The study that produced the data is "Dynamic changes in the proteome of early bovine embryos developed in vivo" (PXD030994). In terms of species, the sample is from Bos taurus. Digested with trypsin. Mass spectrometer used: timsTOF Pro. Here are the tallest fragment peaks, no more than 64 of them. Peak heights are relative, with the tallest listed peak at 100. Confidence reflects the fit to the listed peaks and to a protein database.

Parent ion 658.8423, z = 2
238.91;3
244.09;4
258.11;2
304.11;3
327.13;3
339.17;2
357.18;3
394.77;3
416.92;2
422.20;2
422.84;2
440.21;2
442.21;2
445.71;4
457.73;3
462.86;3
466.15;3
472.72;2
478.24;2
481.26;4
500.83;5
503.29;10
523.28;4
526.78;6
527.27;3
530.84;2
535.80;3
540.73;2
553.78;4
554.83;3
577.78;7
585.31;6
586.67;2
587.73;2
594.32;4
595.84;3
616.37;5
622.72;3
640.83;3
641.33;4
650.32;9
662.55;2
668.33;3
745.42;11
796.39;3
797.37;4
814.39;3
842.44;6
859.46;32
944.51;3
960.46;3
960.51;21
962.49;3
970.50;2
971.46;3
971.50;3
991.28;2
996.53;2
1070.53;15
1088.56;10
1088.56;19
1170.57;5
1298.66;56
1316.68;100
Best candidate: EVQTNELRAEK (99%)
Modified residues: none
Intensity explained: 54%
Bonds covered: 9 of 10
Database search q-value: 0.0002
Source protein: Protein 4.1 (EPB41L2, A0A3Q1LWK1)
Location: 184-194
Peak annotations:
mz,ion
1316.68,precursor
859.46,y(7)
960.51,y(8)
1088.56,y(9)
745.42,y(6)
503.29,y(4)
650.32,precursor-NH3++
842.44,y(7)-NH3
585.31,y(10)-H2O++
616.37,y(5)
1170.57,b(10)
797.37,b(7)-NH3
594.32,y(10)++
796.39,b(7)-H2O
357.18,b(3)
814.39,b(7)
440.21,b(4)-H2O
970.50,b(8)
339.17,b(3)-H2O